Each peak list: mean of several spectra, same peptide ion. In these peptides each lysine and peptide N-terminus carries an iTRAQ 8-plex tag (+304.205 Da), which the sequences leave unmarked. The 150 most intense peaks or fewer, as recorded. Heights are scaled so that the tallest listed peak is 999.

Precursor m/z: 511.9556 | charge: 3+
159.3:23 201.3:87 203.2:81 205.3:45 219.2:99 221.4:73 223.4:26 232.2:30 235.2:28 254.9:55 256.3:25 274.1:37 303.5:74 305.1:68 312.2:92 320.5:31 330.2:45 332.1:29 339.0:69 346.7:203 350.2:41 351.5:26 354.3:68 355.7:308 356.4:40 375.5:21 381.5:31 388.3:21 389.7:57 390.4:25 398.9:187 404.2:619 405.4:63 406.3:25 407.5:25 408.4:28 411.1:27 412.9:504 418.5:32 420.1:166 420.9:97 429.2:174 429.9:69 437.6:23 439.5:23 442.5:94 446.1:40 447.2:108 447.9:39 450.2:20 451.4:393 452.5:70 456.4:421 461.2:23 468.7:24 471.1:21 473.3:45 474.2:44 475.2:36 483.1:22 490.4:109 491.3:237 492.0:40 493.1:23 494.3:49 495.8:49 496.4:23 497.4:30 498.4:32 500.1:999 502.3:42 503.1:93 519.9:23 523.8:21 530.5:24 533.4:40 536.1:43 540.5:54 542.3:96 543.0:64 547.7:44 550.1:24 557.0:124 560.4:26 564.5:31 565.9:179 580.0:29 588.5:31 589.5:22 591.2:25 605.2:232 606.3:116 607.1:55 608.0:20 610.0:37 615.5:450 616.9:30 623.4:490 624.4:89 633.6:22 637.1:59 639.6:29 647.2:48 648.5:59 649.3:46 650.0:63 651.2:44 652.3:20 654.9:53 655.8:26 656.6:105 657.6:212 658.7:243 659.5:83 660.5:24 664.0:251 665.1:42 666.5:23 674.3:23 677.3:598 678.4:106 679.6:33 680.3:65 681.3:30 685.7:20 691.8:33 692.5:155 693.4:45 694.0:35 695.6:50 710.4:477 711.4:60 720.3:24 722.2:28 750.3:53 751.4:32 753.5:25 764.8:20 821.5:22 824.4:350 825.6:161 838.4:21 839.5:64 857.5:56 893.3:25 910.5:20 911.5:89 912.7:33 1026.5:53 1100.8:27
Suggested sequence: VSWFSDGK
Estimated confidence: 99%
Mods: only the fixed ones
Chemical formula: C57[13C]14H108N16[15N]2O19
Calculated mass: 1532.8449 Da
Explained intensity: 44%
Backbone bonds with an ion: 6 of 7
Source protein: Cold shock domain-containing protein 3 (CSP3, Q94C69)
Residues: 15-22
Annotated peaks: 312.2 is y3²⁺ | 346.7 is y4-H2O²⁺ | 355.7 is y4²⁺ | 404.2 is b1 | 405.4 is b1 iso1 | 412.9 is b4²⁺ | 429.2 is y5²⁺ | 447.2 is b5-H2O²⁺ | 451.4 is y1 | 452.5 is y1 iso1 | 456.4 is b5²⁺ | 490.4 is y2-H2O | 491.3 is b2 | 542.3 is b7²⁺ | 557.0 is y7-H2O²⁺ | 565.9 is y7²⁺ | 623.4 is y3 | 624.4 is y3 iso1 | 677.3 is b3 | 678.4 is b3 iso1 | 710.4 is y4 | 711.4 is y4 iso1 | 824.4 is b4 | 857.5 is y5 | 911.5 is b5

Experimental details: Origin (species): Arabidopsis thaliana. The peptide ions were fragmented by CID. MS2 resolution: low (0.5 m/z tolerance).